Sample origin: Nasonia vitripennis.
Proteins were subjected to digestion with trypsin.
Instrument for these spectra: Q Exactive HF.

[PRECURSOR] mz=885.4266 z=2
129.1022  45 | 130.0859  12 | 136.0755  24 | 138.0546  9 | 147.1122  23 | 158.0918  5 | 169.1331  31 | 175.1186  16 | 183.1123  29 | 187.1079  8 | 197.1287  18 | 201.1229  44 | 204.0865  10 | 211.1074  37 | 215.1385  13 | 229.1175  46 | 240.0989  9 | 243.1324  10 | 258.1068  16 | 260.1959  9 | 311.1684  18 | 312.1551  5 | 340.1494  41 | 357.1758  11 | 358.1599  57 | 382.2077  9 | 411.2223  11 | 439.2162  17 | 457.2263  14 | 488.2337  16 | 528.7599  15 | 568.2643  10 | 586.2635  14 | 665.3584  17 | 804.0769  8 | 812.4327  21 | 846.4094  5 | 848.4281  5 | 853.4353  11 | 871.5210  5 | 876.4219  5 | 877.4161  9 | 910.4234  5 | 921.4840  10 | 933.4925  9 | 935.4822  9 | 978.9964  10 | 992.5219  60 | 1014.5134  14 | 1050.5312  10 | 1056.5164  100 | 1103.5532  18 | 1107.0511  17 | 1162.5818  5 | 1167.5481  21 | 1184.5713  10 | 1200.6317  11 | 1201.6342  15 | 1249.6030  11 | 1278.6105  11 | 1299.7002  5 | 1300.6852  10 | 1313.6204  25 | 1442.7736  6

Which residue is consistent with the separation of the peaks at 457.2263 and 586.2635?
The gap comes to 129.0372. The residue that fits is glutamate (E), residue mass 129.0426.

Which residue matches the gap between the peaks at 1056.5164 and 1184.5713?
The difference is 128.0549, which corresponds to glutamine (Q), residue mass 128.0586.

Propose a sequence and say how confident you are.
EVEVEQPM[+15.9949]FGANYIK (almost certain, 99%)

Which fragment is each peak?
y1 = 147.1122 | y2 = 260.1959 | y6 = 665.3584 | y7 = 812.4327 | y9 = 1056.5164 | y9^2 = 528.7599 | y10 = 1184.5713 | y11 = 1313.6204 | b2 = 229.1175 | b3 = 358.1599 | b4 = 457.2263 | b5 = 586.2635 | y1-H2O = 129.1022 | y1-NH3 = 130.0859 | y9-CH4SO = 992.5219 | y10-NH3 = 1167.5481 | b2-H2O = 211.1074 | b3-H2O = 340.1494 | b4-H2O = 439.2162 | b5-H2O = 568.2643 | a2 = 201.1229 | precursor-H2O^2 = 876.4219 | int(EQ-H2O) = 240.0989 | int(EQ) = 258.1068 | int(VEQ) = 357.1758 | immonium Y = 136.0755

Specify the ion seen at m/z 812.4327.
The m/z 812.4327 peak is y7, meaning the last 7 residues (FGANYIK), charge 1+.

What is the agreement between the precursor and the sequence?
Referenced to the computed m/z of 885.4244, the error is +2.5 ppm.